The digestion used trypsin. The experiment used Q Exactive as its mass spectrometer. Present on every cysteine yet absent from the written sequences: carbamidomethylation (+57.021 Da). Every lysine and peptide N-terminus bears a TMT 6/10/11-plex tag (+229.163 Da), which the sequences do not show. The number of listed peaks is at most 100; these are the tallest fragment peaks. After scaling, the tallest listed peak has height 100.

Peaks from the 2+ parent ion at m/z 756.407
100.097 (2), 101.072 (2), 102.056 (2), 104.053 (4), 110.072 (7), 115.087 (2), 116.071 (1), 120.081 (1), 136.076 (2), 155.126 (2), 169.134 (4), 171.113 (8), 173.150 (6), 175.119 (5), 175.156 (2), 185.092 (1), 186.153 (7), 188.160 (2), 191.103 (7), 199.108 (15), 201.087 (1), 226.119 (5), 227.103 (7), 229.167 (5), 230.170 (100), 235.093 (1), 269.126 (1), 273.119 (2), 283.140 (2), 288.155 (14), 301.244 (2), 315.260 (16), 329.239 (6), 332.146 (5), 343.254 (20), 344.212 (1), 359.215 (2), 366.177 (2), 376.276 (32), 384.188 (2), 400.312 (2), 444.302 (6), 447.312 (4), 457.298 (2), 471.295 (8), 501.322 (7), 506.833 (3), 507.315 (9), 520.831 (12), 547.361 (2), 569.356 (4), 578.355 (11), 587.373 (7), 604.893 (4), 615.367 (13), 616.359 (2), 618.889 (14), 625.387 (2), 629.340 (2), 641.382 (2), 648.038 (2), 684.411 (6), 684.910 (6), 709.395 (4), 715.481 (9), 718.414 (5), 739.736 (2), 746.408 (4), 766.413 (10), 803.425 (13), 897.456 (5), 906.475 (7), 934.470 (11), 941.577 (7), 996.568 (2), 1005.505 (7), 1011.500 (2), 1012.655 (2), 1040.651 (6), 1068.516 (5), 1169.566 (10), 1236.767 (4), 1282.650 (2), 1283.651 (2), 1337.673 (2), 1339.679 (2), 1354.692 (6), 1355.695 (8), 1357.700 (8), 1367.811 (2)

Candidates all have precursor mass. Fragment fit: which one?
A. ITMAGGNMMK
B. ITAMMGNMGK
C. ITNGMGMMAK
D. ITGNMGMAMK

Best fit: D
The counts of b and y ions that match are 7 for A, 5 for B, 14 for C and 17 for D.

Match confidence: 99%
Fragment matches: 104.05 imm. M | 230.17 cleaved tag | 273.12 internal TGN | 315.26 a1 | 343.25 b1 | 376.28 y1 | 444.30 b2 | 501.32 b3 | 507.32 y2 | 578.36 y3 | 587.37 a4 | 615.37 b4 | 709.40 y4 | 718.41 a5 | 746.41 b5 | 766.41 y5 | 803.43 b6 | 897.46 y6 | 906.48 a7 | 934.47 b7 | 1005.51 b8 | 1011.50 y7 | 1068.52 y8 | 1169.57 y9